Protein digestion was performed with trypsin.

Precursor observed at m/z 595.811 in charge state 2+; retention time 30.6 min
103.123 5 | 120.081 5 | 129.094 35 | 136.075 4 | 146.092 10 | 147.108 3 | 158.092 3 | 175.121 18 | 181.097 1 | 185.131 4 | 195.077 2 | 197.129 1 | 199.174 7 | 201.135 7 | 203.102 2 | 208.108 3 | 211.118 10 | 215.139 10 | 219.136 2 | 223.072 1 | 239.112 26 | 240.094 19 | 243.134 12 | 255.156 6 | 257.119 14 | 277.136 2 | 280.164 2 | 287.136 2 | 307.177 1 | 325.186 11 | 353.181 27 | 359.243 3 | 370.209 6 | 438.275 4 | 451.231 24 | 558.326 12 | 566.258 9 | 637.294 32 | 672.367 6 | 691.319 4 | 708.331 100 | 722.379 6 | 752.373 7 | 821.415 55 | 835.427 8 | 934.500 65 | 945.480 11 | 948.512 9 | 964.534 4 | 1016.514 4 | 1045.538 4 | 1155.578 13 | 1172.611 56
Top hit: QQLIAADFER, confident, 99%
Modified residues: none; Calculated monoisotopic mass: 1189.6091 Da; Cleavages seen: 7 of 9; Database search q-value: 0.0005; Neutral mass: 1189.607 Da; Order taken from the database: F8-E9
Ion assignments:
* 120.08 = imm. F
* 158.09 = y1-17
* 175.12 = y1
* 239.11 = b2-18
* 287.14 = y2-17
* 353.18 = b3-17
* 370.21 = b3
* 451.23 = y3
* 566.26 = y4
* 637.29 = y5
* 708.33 = y6
* 722.38 = b7-18
* 821.42 = y7
* 934.50 = y8
* 1016.51 = b9
* 1045.54 = y9-17